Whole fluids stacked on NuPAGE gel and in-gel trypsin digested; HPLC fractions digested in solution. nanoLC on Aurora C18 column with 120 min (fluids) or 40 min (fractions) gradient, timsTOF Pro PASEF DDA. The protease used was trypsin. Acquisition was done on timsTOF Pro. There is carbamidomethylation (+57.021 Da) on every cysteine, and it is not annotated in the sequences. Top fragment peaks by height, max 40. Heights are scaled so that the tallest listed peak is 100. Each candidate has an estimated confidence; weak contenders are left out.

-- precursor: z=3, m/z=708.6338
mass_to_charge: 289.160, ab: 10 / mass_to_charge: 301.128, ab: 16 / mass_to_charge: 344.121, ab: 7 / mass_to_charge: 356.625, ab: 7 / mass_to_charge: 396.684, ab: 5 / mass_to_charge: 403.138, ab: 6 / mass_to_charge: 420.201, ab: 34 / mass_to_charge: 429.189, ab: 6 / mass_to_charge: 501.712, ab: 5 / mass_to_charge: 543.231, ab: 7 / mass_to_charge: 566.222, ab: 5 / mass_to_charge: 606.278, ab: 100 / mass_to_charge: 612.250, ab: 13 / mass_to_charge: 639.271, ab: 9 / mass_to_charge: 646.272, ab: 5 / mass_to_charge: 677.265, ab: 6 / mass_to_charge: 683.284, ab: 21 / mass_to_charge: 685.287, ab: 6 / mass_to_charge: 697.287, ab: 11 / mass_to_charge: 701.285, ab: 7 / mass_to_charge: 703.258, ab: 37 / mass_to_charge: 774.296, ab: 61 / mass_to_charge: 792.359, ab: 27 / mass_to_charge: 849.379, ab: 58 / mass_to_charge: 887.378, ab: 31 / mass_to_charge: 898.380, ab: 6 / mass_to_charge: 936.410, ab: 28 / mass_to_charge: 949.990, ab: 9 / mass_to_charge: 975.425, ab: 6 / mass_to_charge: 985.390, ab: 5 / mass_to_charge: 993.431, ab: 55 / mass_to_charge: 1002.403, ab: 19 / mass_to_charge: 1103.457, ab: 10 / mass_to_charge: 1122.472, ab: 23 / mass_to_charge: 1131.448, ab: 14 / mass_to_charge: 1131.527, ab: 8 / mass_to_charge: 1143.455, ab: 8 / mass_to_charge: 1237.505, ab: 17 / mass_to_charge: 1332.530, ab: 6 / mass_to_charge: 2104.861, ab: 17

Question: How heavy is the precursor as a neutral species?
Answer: Neutral mass: 2122.880 Da; formula: (m/z − 1.00728) × 3.

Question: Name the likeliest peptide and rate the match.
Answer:
  YHQNCALDEGSGWWMNR (99%)

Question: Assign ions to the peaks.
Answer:
289.160 → y(2)
420.201 → y(3)
606.278 → y(4)
792.359 → y(5)
396.684 → y(5)++
849.379 → y(6)
936.410 → y(7)
993.431 → y(8)
1122.472 → y(9)
1237.505 → y(10)
301.128 → b(2)
429.189 → b(3)
543.231 → b(4)
703.258 → b(5)
774.296 → b(6)
887.378 → b(7)
1002.403 → b(8)
501.712 → b(8)++
1131.448 → b(9)
566.222 → b(9)++
1332.530 → b(12)
975.425 → y(8)-H2O
985.390 → b(8)-NH3
1103.457 → a(9)
403.138 → internal QNC

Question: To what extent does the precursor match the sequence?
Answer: The mass error is +2.7 ppm, as the calculated m/z is 708.6319.

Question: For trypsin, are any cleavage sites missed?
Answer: No missed sites.

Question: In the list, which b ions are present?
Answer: b2, b3, b4, b5, b6, b7, b8, b9 and b12.